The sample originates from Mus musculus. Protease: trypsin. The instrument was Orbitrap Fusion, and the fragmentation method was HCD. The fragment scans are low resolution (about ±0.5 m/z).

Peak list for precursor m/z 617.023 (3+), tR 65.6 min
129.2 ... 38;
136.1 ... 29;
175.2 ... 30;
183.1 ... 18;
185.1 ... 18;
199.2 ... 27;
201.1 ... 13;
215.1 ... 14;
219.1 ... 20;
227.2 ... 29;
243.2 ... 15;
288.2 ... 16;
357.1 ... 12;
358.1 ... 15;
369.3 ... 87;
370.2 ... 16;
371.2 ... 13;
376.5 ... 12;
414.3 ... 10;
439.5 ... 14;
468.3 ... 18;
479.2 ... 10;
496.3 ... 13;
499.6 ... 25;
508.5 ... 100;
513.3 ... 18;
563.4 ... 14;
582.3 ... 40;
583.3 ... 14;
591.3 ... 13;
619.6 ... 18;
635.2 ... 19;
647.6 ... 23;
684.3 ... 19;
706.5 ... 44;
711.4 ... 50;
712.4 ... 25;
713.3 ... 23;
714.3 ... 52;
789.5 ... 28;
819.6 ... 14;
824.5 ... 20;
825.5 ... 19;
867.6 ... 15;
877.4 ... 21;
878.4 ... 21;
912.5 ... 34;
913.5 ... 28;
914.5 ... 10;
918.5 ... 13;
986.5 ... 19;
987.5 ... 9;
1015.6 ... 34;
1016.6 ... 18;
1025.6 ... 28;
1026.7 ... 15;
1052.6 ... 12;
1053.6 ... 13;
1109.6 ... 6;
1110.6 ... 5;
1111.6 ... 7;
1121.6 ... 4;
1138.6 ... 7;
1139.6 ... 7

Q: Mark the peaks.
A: 175.2 y1 | 369.3 y3 | 185.1 y3(2+) | 468.3 y4 | 582.3 y5 | 711.4 y6 | 824.5 y7 | 1052.6 y9 | 414.3 b4 | 684.3 b7 | 912.5 b9 | 1025.6 b10 | 1138.6 b11 | 789.5 b15(2+) | 199.2 b2-NH3 | 1121.6 b11-NH3 | 513.3 b5 or b10(2+) | 370.2 y3 13C | 712.4 y6 13C | 1026.7 b10 13C

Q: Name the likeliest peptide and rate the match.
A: {"KSVVVNGIDLLENVPPR": 0.99}